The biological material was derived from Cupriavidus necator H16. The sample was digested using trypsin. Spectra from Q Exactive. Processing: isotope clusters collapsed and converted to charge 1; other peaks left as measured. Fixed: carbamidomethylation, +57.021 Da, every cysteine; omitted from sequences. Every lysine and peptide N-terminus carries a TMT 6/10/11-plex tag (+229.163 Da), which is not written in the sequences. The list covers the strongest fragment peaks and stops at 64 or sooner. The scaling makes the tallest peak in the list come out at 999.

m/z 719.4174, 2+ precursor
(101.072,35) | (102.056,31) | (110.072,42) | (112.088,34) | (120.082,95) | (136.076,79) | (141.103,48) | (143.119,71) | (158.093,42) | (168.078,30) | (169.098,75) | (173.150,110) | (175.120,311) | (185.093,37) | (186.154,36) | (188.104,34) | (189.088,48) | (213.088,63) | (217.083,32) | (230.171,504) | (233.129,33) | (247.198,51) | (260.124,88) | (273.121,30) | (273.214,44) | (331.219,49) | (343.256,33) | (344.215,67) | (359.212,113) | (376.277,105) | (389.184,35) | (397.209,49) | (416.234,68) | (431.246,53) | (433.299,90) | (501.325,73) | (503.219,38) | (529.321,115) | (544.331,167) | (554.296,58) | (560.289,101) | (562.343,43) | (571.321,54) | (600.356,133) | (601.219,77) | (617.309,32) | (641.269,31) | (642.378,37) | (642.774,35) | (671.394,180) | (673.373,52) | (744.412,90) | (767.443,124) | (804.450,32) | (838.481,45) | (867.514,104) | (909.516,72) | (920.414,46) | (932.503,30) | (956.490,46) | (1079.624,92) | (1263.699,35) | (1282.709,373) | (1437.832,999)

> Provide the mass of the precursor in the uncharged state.
Evaluating 2 × (m/z − 1.00728) gives 1436.820 Da.

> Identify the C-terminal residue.
The residue is arginine (R).

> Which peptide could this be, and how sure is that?
EGLAAPVPALDR (almost certain, 99%)

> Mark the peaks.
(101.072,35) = unassigned | (102.056,31) = E immonium | (110.072,42) = unassigned | (112.088,34) = R-17 immonium | (120.082,95) = unassigned | (136.076,79) = unassigned | (141.103,48) = unassigned | (143.119,71) = unassigned | (158.093,42) = y1-17 | (168.078,30) = unassigned | (169.098,75) = unassigned | (173.150,110) = unassigned | (175.120,311) = y1 | (185.093,37) = unassigned | (186.154,36) = unassigned | (188.104,34) = unassigned | (189.088,48) = unassigned | (213.088,63) = unassigned | (217.083,32) = unassigned | (230.171,504) = tag ion | (233.129,33) = unassigned | (247.198,51) = unassigned | (260.124,88) = unassigned | (273.121,30) = y2-17 | (273.214,44) = unassigned | (331.219,49) = a1 | (343.256,33) = unassigned | (344.215,67) = unassigned | (359.212,113) = b1 | (376.277,105) = unassigned | (389.184,35) = unassigned | (397.209,49) = int PALD | (416.234,68) = b2 | (431.246,53) = unassigned | (433.299,90) = unassigned | (501.325,73) = a3 | (503.219,38) = unassigned | (529.321,115) = b3 | (544.331,167) = unassigned | (554.296,58) = y5-17 | (560.289,101) = unassigned | (562.343,43) = unassigned | (571.321,54) = y5 | (600.356,133) = b4 | (601.219,77) = unassigned | (617.309,32) = unassigned | (641.269,31) = unassigned | (642.378,37) = unassigned | (642.774,35) = unassigned | (671.394,180) = b5 | (673.373,52) = unassigned | (744.412,90) = unassigned | (767.443,124) = y7 | (804.450,32) = unassigned | (838.481,45) = y8 | (867.514,104) = b7 | (909.516,72) = y9 | (920.414,46) = unassigned | (932.503,30) = unassigned | (956.490,46) = unassigned | (1079.624,92) = y11 | (1263.699,35) = unassigned | (1282.709,373) = unassigned | (1437.832,999) = precursor

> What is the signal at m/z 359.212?
Peak at m/z 359.212, assigned b1: the first residue (E), charge 1+.

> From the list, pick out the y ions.
y1, y5, y7, y8, y9 and y11.